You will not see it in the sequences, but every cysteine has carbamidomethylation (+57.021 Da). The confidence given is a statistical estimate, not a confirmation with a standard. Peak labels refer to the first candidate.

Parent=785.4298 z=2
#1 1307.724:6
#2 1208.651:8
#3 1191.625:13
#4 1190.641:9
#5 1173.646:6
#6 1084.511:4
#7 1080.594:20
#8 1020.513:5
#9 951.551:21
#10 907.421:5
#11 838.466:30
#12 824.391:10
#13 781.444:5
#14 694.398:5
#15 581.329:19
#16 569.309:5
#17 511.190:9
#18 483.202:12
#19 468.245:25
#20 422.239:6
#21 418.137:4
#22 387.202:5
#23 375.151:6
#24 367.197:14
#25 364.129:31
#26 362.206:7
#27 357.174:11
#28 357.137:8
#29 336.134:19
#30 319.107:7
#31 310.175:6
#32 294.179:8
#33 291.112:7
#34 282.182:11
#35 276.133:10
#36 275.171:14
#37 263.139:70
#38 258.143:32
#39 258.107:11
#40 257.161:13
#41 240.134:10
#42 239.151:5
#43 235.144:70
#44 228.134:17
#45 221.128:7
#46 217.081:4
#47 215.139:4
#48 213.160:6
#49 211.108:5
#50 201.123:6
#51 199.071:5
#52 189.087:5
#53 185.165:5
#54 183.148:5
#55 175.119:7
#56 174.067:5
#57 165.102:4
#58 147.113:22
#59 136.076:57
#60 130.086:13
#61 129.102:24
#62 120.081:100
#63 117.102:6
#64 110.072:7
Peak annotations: {"y1 +K": 147.113, "y2 +Y": 310.175, "y3 +G": 367.197, "y4 +T": 468.245, "y5 +L": 581.329, "y7 +SI": 781.444, "y8 +G": 838.466, "y9 +L": 951.551, "y10 +E": 1080.594, "y11 +Q": 1208.651, "y12 +V": 1307.724, "b2 +VY": 263.139, "b3 +V": 362.206, "y1-H2O": 129.102, "y1-NH3": 130.086, "y11-H2O": 1190.641, "y11-NH3": 1191.625, "a2": 235.144, "int(SI)": 201.123, "int(LT)": 215.139, "int(VQ)": 228.134, "int(LGS-H2O)": 240.134, "int(QE)": 258.107, "int(LGS)": 258.143, "int(VQE)": 357.174, "immonium Y": 136.076}
Sequence: VYVQELGSILTGYK, 0.99
Mods: none
Elemental formula: C73H116N16O22
Calculated monoisotopic mass: 1568.8450 Da
Mass error: +0.0 ppm
Taxon: Spodoptera frugiperda
Measured neutral mass: 1568.845 Da
Order taken from the database: V1-Y2, S8-I9

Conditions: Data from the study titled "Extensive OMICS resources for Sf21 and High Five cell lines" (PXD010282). The study covers Spodoptera frugiperda and Trichoplusia ni. Sample details: strain: Sf21; material: cells; extract: tryptic peptides, high pH reversed-phase prefractionated; method: MaxQuant Andromeda peak list, HCD FTMS. Digestion of the proteins employed trypsin. Fragment peaks have been charge-reduced to 1+ wherever their charge could be determined.